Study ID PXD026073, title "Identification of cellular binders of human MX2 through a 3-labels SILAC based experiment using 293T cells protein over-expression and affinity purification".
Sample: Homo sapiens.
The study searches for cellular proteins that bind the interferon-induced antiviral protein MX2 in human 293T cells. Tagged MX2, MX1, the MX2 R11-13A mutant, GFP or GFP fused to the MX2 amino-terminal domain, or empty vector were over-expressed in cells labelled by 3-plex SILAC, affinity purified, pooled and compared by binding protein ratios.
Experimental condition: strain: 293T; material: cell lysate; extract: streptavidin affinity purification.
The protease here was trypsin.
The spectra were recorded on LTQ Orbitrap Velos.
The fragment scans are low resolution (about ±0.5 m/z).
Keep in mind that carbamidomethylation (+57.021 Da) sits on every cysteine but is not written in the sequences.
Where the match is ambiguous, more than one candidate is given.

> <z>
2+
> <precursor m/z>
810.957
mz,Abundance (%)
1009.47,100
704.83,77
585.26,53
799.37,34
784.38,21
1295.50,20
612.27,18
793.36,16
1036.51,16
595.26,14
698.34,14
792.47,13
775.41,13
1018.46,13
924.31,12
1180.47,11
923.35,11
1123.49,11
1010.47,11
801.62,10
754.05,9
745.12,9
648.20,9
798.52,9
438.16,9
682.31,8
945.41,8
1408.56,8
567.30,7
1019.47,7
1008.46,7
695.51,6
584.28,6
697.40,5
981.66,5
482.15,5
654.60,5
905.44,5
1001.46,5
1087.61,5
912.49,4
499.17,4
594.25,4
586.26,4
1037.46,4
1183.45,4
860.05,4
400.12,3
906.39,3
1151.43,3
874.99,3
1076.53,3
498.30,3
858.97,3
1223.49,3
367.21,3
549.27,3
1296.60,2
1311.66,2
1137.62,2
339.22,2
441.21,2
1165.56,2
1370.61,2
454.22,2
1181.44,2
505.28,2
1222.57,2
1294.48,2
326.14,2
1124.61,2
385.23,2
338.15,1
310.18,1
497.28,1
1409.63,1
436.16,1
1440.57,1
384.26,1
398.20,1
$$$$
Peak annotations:
438.16 → y4
585.26 → y5
682.31 → y6
924.31 → y8
1223.49 → y10
612.27 → y10^2
398.20 → b4
584.28 → b5
697.40 → b6
1036.51 → b9
1183.45 → b10
1018.46 → b9-H2O
1165.56 → b10-H2O
1008.46 → a9
801.62 → precursor-H2O^2
586.26 → y5 isotope
Putative IDs:
1. IGNLWIQNPFLSSK(+4) (more likely than not, 70%)
2. LRLDSLGALPPEPSR (less likely, 5%)